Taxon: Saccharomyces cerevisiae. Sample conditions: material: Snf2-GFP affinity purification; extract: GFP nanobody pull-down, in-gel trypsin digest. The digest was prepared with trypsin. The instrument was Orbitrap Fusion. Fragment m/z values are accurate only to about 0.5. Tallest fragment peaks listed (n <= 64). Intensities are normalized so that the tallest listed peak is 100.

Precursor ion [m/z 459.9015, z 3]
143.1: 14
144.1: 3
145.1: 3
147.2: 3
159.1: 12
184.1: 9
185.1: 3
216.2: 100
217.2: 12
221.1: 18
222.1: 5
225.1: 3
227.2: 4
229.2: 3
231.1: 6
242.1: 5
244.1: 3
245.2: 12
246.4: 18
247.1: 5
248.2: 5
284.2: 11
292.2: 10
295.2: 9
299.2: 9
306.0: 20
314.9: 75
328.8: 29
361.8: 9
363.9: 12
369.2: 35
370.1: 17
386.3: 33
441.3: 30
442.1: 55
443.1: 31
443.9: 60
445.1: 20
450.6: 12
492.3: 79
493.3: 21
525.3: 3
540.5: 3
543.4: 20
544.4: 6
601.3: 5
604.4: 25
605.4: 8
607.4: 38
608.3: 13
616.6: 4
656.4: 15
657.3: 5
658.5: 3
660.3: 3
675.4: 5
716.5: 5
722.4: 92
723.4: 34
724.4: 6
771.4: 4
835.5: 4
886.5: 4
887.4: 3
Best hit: IKD(+57.02)EIDDPFTK
Reliability: doubtful, 35%
Alternative assignments: IKDE(+57.02)IDDPFTK, doubtful, 30%; (+57.02)-IKDEIDDPFTK, doubtful, 20%
Same sequence; the site is what is uncertain.
Protein match: SWI/SNF chromatin-remodeling complex subunit SWI1 (SWI1, P09547)
Residues: 891-901
Ion assignments for the first candidate:
147.2 y(1)
242.1 b(2)
248.2 y(2)
295.2 y(5)-18^2
328.8 b(5)^2
361.8 y(6)^2
386.3 a(3) or b(6)^2
443.9 b(7)^2
492.3 y(4)
493.3 y(4) 13C
525.3 b(4)-18
543.4 b(4)
544.4 b(4) 13C
607.4 y(5)
608.3 y(5) 13C
656.4 b(5)
657.3 b(5) 13C
722.4 y(6)
723.4 y(6) 13C
771.4 b(6)
835.5 y(7)
886.5 b(7)